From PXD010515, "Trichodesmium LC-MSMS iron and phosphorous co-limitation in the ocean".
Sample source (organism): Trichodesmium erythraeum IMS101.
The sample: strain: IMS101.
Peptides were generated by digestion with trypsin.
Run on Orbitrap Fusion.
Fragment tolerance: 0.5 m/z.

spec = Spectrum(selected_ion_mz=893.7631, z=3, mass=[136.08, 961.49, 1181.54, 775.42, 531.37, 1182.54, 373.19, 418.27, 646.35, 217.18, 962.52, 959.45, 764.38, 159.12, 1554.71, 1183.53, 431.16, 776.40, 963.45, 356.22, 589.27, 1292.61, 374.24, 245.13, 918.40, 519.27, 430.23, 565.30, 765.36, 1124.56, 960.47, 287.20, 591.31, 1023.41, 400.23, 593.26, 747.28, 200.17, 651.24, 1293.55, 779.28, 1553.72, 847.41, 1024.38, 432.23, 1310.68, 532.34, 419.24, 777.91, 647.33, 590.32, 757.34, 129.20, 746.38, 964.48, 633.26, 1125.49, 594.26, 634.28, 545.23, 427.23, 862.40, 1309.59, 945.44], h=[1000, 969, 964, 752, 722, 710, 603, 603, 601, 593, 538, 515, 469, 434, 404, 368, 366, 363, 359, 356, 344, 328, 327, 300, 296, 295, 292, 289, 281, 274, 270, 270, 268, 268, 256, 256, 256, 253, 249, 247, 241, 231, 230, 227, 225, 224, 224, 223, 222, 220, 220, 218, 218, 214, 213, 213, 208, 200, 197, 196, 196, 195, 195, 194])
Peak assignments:
m/z 129.20: y1-H2O
m/z 136.08: imm Y
m/z 287.20: b3
m/z 400.23: y4-H2O
m/z 418.27: y4
m/z 419.24: y4 iso1
m/z 519.27: b5-H2O
m/z 531.37: y5
m/z 532.34: y5 iso1
m/z 591.31: y10++
m/z 633.26: b6-H2O
m/z 646.35: y6
m/z 647.33: y6 iso1
m/z 651.24: b6
m/z 746.38: b7-H2O
m/z 747.28: b7-NH3
m/z 757.34: y7-H2O
m/z 764.38: b7
m/z 765.36: b7 iso1
m/z 775.42: y7
m/z 776.40: y7 iso1
m/z 945.44: b9-H2O
m/z 961.49: y8
m/z 962.52: y8 iso1
m/z 1124.56: y9
m/z 1125.49: y9 iso1
m/z 1181.54: y10
m/z 1182.54: y10 iso1
m/z 1309.59: y11
m/z 1553.72: y13
Assignment: SAQSYNLQAYPFQGYWEDIGTIK (99%)
PTMs: none; Molecular formula: C124H175N29O38; Monoisotopic mass: 2678.2653 Da; Mass error: +0.8 ppm; Matched intensity: 54%; Bond coverage: 12 of 22; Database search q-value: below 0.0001; From protein: Glucose-1-phosphate adenylyltransferase (Tery_4395, Q10WJ1); Location: 240-262; Taxon: Trichodesmium erythraeum; Neutral mass: 2678.267 Da; Residues whose order the peaks leave open: S1-Q3, S4-N6, Q8-Y10, P11-F12, G20-K23